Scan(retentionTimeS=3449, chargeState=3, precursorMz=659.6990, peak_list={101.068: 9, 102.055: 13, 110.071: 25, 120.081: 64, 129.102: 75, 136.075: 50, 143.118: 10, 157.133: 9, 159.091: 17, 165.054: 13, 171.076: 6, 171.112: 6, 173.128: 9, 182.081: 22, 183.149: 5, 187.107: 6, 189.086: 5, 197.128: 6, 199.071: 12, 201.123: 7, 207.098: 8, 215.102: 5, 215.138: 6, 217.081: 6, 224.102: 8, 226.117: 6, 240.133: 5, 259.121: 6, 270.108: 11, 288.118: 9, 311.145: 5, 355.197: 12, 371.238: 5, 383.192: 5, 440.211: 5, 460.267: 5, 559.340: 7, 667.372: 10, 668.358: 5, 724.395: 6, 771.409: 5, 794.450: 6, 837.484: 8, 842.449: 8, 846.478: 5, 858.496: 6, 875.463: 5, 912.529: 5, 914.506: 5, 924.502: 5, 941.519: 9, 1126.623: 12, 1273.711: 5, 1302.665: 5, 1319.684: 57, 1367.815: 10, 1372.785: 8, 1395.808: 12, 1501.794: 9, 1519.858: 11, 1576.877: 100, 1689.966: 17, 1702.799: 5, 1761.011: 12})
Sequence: ESAIGFVRVPQKVDVGLY
Confidence: probable
Error: +1.0 ppm
Bond coverage: 7 of 17
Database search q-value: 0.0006
Taxon: Mus musculus
Observed mass: 1976.075 Da
Order not shown by the fragments: E1-S2, R8-L17
Assignments: a1 at 102.055, Imm-F at 120.081, Imm-Y at 136.075, int. IG-CO at 143.118, int. IG at 171.112, y1 at 182.081, int. VD-CO at 187.107, a2 at 189.086, int. VP at 197.128, b2-H2O at 199.071, int. VD at 215.102, b2 at 217.081, int. PQ at 226.117, b3-H2O at 270.108, b3 at 288.118, b4-H2O at 383.192, b5-H2O at 440.211, int. GFVR at 460.267, int. PQKVDV at 667.372, b8-H2O at 842.449, b9-H2O at 941.519, y11 at 1273.711, y12 at 1372.785, y13 at 1519.858, y14 at 1576.877, y15 at 1689.966, y16 at 1761.011

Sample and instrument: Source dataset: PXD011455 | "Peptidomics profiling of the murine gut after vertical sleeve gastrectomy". Organism: Mus musculus. Experimental condition: extract: 80% acetonitrile supernatant, HLB solid phase extraction, reduced and alkylated peptides. The spectra come from peptides that were not subjected to protease digestion. Source instrument: Q Exactive.